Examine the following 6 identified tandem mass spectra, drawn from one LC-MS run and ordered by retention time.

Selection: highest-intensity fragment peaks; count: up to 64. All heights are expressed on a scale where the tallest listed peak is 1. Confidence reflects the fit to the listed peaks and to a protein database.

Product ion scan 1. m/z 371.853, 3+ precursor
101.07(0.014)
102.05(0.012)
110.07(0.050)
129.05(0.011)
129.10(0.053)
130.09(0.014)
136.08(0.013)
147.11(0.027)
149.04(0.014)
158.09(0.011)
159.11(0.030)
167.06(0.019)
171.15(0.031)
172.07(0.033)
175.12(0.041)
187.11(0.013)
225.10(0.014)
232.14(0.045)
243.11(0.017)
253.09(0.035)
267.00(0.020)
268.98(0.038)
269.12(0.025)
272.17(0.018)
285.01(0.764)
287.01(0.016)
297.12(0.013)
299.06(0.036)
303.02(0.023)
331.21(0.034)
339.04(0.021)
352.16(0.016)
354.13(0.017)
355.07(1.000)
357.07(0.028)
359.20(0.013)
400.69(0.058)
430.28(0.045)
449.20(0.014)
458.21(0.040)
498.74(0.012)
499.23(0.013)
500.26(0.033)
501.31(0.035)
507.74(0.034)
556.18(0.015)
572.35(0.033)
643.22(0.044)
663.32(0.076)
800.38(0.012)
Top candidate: VVDHYNNPR
Confidence in the match: fairly confident
PTMs: none
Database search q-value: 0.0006
Order not fixed by the main ion series: none
Assigned peaks: y(1) at 175.12 | y(2) at 272.17 | y(4) at 500.26 | y(5) at 663.32 | y(6) at 800.38 | y(6)^2 at 400.69 | y(7)^2 at 458.21 | y(8)^2 at 507.74 | y(1)-NH3 at 158.09 | y(7)-H2O^2 at 449.20 | y(8)-H2O^2 at 498.74 | y(8)-NH3^2 at 499.23 | a(2) at 171.15 | H immonium at 110.07 | Y immonium at 136.08

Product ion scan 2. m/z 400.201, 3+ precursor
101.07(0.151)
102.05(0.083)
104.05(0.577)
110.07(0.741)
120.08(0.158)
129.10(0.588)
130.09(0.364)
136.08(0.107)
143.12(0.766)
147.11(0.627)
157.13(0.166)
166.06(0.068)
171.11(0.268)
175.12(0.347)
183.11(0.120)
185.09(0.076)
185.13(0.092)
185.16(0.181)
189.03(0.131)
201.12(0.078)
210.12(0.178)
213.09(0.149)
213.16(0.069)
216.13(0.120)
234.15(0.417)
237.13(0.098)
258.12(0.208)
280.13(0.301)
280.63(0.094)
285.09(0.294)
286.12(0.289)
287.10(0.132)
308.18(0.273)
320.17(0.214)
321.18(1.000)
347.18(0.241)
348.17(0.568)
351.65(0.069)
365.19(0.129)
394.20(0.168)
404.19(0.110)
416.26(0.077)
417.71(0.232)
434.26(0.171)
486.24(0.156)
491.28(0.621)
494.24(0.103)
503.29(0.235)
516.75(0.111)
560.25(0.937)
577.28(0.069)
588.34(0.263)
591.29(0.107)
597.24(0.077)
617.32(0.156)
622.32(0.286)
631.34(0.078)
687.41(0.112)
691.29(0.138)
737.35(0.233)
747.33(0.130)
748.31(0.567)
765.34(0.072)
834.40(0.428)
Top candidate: QVHPDMGISSK
Confidence in the match: confident
PTMs: none
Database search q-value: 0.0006
Order not fixed by the main ion series: Q1-V2
Assigned peaks: y(1) at 147.11 | y(2) at 234.15 | y(3) at 321.18 | y(4) at 434.26 | y(5) at 491.28 | y(6) at 622.32 | y(7) at 737.35 | y(8) at 834.40 | y(8)^2 at 417.71 | y(9)^2 at 486.24 | b(3) at 365.19 | b(5) at 577.28 | b(7) at 765.34 | y(1)-H2O at 129.10 | y(1)-NH3 at 130.09 | y(2)-H2O at 216.13 | b(2)-H2O at 210.12 | b(3)-H2O at 347.18 | b(3)-NH3 at 348.17 | b(5)-NH3 at 560.25 | b(5)-H2O^2 at 280.13 | b(5)-NH3^2 at 280.63 | b(6)-NH3 at 691.29 | b(7)-H2O at 747.33 | b(7)-NH3 at 748.31 | a(1) at 101.07 | p-H2O^3 at 394.20 | internal GI-CO at 143.12 | internal GI at 171.11 | internal IS-H2O at 183.11 | internal PD-CO at 185.09 | internal IS at 201.12 | internal PD at 213.09 | internal VH at 237.13 | M immonium at 104.05 | H immonium at 110.07

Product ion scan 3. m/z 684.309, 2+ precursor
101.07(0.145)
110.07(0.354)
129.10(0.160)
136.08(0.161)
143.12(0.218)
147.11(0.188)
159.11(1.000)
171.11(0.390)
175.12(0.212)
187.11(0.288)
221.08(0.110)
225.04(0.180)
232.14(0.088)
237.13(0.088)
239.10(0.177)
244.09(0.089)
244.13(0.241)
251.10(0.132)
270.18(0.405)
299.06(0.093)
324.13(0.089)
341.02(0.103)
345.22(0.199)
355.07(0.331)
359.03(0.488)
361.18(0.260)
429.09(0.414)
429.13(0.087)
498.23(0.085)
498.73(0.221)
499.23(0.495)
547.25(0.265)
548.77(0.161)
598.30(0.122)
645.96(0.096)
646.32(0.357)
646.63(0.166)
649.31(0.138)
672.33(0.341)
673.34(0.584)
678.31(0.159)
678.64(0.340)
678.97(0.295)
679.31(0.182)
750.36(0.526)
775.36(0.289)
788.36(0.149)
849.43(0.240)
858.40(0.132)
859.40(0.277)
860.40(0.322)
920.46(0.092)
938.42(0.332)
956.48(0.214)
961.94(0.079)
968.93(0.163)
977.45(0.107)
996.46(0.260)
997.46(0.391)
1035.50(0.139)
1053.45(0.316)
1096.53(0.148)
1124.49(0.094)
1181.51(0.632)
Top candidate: SVGADYEVADGER
Confidence in the match: confident
PTMs: none
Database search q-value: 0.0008
Order not fixed by the main ion series: S1-V2, A9-D10, G11-E12
Assigned peaks: y(1) at 175.12 | y(3) at 361.18 | y(5) at 547.25 | y(6) at 646.32 | y(7) at 775.36 | y(8) at 938.42 | y(9) at 1053.45 | y(10) at 1124.49 | y(11) at 1181.51 | b(2) at 187.11 | b(3) at 244.13 | a(2) at 159.11 | internal GAD at 244.09 | Y immonium at 136.08

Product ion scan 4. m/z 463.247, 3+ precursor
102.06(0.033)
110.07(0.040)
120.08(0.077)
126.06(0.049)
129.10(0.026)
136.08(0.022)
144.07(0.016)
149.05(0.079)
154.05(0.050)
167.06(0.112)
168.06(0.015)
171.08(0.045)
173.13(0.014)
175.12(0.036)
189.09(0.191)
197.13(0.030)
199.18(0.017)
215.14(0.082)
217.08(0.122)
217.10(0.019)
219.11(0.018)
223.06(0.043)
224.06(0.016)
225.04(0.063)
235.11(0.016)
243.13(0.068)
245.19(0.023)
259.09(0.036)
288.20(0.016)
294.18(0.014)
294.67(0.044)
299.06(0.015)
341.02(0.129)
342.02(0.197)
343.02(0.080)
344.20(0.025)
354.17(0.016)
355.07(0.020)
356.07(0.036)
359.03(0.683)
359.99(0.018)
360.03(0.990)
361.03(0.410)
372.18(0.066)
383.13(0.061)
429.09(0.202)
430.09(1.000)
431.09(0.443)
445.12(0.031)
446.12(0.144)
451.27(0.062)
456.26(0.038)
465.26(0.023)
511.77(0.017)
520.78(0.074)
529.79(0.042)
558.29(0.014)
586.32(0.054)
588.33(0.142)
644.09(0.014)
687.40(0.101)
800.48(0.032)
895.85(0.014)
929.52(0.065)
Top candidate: SELEEIVHYLR
Confidence in the match: confident
PTMs: none
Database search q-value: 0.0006
Order not fixed by the main ion series: S1-E2
Assigned peaks: y(1) at 175.12 | y(2) at 288.20 | y(3) at 451.27 | y(4) at 588.33 | y(4)^2 at 294.67 | y(5) at 687.40 | y(5)^2 at 344.20 | y(6) at 800.48 | y(7) at 929.52 | y(7)^2 at 465.26 | y(8)^2 at 529.79 | y(9)^2 at 586.32 | b(2) at 217.08 | y(7)-H2O^2 at 456.26 | y(8)-H2O^2 at 520.78 | a(2) at 189.09 | E immonium at 102.06 | H immonium at 110.07 | Y immonium at 136.08

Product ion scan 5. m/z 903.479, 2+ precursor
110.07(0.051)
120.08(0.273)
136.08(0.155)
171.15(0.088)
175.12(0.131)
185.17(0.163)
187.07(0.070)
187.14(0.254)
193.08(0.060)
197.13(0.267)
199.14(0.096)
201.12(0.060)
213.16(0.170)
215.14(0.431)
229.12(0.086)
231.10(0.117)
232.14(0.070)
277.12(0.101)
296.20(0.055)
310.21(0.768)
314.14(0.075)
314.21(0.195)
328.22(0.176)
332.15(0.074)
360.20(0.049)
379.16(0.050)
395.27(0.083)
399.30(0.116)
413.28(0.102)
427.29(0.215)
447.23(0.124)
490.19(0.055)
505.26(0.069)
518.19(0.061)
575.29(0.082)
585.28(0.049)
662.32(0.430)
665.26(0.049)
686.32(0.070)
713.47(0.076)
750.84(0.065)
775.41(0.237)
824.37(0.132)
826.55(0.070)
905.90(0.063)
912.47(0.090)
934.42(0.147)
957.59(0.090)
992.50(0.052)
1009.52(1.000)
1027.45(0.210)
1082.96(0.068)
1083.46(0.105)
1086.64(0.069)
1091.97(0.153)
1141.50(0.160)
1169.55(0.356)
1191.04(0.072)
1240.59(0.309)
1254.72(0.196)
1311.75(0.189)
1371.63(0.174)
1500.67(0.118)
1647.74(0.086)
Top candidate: TETYGPAEMIQILAIR
Confidence in the match: fairly confident
PTMs: none
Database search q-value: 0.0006
Order not fixed by the main ion series: T1-E2, P6-A7, Q11-I15
Assigned peaks: y(1) at 175.12 | y(6) at 713.47 | y(7) at 826.55 | y(8) at 957.59 | y(9) at 1086.64 | y(11) at 1254.72 | y(12) at 1311.75 | b(2) at 231.10 | b(3) at 332.15 | b(3)-H2O at 314.14 | Y immonium at 136.08

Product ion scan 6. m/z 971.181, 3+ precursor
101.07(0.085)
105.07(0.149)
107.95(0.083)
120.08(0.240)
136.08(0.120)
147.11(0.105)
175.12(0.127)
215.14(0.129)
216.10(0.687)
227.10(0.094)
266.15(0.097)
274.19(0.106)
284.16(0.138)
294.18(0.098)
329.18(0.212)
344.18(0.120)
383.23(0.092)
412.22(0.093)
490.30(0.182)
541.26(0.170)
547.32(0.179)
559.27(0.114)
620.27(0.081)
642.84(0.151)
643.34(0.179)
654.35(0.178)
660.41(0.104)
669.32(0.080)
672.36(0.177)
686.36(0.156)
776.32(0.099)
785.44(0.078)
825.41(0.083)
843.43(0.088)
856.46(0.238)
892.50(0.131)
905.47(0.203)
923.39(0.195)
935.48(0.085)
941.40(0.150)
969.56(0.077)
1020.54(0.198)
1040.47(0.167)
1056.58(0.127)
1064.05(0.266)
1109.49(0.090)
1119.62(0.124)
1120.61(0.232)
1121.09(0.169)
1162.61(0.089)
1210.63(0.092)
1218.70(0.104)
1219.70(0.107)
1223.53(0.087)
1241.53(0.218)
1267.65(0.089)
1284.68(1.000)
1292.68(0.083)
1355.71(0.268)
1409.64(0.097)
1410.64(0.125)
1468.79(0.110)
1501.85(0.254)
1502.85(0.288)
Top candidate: SQLTELISGLASQDLAPMSLGLSHSLSR
Confidence in the match: confident
PTMs: none
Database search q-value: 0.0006
Order not fixed by the main ion series: S1-Q2, T4-E5, S8-L10, A11-D14, P17-M18, G21-L22, S23-S27
Assigned peaks: y(1) at 175.12 | y(6) at 686.36 | y(8) at 856.46 | y(9) at 969.56 | y(10) at 1056.58 | y(12) at 1284.68 | y(12)^2 at 642.84 | y(13) at 1355.71 | y(14) at 1468.79 | y(18)^2 at 935.48 | y(21)^2 at 1064.05 | b(2) at 216.10 | b(3) at 329.18 | b(5) at 559.27 | b(6) at 672.36 | b(7) at 785.44 | y(12)-NH3 at 1267.65 | b(4)-H2O at 412.22 | b(5)-H2O at 541.26 | b(6)-H2O at 654.35 | internal LT at 215.14 | internal LTE at 344.18 | Q immonium at 101.07 | y(12)^2 iso1 at 643.34

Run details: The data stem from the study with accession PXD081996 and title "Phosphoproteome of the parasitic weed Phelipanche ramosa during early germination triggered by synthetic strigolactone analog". Phenol protein extraction with phosphatase inhibitors, SP3 trypsin digestion, TiO2 phosphopeptide enrichment; nanoLC (PepMap Neo C18, 120 min gradient) on Orbitrap Exploris 240, data-dependent HCD, label-free. Experimental condition: organism: Phelipanche ramosa; material: seeds. Digested with trypsin. Instrument: Orbitrap Exploris 240; fragmentation: HCD.